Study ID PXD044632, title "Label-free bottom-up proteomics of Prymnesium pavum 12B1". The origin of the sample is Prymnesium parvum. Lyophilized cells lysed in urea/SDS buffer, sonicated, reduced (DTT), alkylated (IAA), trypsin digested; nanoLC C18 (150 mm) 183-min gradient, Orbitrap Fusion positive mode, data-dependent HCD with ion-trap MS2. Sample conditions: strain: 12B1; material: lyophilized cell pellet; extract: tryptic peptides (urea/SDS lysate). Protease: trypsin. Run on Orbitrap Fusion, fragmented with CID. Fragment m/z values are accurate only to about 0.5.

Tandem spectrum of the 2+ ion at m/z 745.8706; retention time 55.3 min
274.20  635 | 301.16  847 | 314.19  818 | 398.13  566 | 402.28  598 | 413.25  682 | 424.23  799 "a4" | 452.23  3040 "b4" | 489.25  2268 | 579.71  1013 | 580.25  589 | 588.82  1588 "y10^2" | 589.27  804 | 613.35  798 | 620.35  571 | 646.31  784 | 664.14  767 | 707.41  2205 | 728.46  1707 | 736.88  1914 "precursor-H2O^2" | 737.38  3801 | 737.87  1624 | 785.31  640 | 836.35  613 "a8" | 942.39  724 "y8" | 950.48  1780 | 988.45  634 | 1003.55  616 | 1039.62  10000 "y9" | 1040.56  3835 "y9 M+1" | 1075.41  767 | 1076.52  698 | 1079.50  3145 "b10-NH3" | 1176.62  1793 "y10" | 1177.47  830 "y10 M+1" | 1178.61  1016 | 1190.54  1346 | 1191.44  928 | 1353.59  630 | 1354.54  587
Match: NSIHPTTIMTGYR (prob. 90%)
Modified residues: none | Mass error: -5.4 ppm | Neutral mass: 1489.727 Da | Order taken from the database: N1-I3, T6-R13